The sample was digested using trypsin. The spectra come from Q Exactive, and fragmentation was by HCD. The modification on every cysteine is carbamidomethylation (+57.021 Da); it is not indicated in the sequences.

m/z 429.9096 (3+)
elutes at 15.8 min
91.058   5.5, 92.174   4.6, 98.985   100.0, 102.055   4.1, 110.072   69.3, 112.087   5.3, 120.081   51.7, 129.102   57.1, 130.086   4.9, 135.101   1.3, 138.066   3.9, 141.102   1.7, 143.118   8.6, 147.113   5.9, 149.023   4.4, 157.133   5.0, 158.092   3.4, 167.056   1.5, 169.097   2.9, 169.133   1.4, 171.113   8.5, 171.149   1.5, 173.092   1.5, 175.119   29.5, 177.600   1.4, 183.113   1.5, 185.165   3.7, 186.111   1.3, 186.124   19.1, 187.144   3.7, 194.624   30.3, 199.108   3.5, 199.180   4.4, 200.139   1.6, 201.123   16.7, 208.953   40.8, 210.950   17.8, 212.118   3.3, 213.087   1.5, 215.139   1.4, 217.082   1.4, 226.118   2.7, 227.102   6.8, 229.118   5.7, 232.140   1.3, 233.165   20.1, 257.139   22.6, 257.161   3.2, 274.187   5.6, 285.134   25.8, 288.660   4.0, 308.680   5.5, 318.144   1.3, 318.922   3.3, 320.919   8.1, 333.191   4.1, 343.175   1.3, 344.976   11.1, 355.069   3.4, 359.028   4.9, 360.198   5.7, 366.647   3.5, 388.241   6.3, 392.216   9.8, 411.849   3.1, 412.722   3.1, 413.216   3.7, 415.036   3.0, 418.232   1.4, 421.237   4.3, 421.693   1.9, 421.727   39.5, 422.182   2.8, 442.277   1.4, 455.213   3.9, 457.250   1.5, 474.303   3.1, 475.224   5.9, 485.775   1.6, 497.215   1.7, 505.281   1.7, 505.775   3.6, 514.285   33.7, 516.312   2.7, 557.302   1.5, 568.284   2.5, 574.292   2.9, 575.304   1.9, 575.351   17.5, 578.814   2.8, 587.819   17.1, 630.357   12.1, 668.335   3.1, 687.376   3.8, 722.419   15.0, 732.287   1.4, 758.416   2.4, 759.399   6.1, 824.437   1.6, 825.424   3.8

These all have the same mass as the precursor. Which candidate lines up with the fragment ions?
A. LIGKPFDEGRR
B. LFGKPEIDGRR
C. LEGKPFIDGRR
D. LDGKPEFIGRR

Select B (LFGKPEIDGRR). Match counts for b and y ions: 5 for A, 9 for B, 6 for C and 6 for D.

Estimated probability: 99%
Marked peaks:
  120.081 Imm-F
  421.727 y7 2+
  514.285 y9 2+
  194.624 y3 2+
  175.119 y1
  233.165 a2
  587.819 y10 2+
  392.216 y10 3+
  388.241 y3
  308.680 y5 2+
  112.087 Imm-R-NH3
  333.191 FGK internal
  102.055 Imm-E
  455.213 PEID internal
  825.424 y7-NH3
  413.216 y7-NH3 2+
  505.775 y9-NH3 2+
  158.092 y1-NH3
  412.722 y7-H2O 2+
  668.335 PEIDGR internal
  578.814 y10-H2O 2+
  505.281 y9-H2O 2+
  485.775 y8 2+
  824.437 y7-H2O
  557.302 b10 2+
  186.111 y3-NH3 2+